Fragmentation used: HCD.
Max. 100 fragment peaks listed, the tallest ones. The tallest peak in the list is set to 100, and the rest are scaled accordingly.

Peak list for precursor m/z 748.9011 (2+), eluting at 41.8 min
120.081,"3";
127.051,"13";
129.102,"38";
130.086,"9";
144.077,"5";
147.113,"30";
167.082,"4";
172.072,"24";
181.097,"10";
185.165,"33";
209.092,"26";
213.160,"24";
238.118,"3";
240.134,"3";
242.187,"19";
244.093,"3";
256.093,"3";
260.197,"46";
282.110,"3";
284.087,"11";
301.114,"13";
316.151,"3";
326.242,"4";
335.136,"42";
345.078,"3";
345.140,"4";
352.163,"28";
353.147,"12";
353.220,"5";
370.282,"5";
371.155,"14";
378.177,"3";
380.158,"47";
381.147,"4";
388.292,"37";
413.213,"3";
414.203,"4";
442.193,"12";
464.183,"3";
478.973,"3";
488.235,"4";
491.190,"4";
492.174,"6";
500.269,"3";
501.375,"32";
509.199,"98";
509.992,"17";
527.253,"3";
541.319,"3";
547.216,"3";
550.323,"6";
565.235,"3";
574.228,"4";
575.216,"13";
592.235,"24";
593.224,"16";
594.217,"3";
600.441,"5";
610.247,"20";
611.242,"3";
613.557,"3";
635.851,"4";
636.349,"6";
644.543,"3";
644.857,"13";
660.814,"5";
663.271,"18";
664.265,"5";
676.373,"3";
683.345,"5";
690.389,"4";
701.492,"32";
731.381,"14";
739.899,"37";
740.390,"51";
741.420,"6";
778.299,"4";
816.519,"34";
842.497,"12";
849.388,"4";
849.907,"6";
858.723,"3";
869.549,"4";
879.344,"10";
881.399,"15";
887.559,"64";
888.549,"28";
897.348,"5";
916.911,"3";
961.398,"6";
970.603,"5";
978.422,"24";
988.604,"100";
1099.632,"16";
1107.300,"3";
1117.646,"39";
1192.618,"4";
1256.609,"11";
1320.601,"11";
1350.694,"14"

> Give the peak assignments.
m/z 988.604: y9
m/z 509.199: b5
m/z 887.559: y8
m/z 740.390: parent-NH3++
m/z 380.158: b4
m/z 260.197: y2
m/z 1117.646: y10
m/z 388.292: y3
m/z 739.899: parent-H2O++
m/z 816.519: y7
m/z 185.165: int(VL-CO)
m/z 701.492: y6
m/z 501.375: y4
m/z 352.163: a4
m/z 209.092: b2
m/z 172.072: int(GN)
m/z 213.160: int(VL)
m/z 978.422: b10-H2O
m/z 592.235: b6-H2O
m/z 610.247: b6
m/z 242.187: y2-H2O
m/z 663.271: b7-H2O
m/z 593.224: b6-NH3
m/z 1099.632: y10-H2O
m/z 301.114: int(GNE)
m/z 644.857: y12++
m/z 181.097: a2
m/z 879.344: b9-H2O
m/z 492.174: b5-NH3
m/z 636.349: y12-NH3++
m/z 550.323: y10-H2O++
m/z 144.077: int(GN-CO)
m/z 600.441: y5
m/z 970.603: y9-H2O
m/z 370.282: y3-H2O
m/z 778.299: b8-H2O
m/z 869.549: y8-H2O
m/z 345.140: int(NET)
m/z 491.190: b5-H2O
m/z 635.851: y12-H2O++
m/z 238.118: a3
m/z 316.151: int(DTV)
m/z 244.093: int(NE)

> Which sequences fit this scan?
1. [Gln->pyro-Glu]-QPGNETADTVLKKL [firm, 99%]

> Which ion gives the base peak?
Peak m/z 988.604 -> y9: the last 9 residues (TADTVLKKL), charge 1+.

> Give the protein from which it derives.
Prefoldin subunit 3 (VBP1, P61758), residues 40 to 53.

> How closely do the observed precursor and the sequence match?
Using the theoretical m/z of 748.9014, one obtains an error of -0.4 ppm.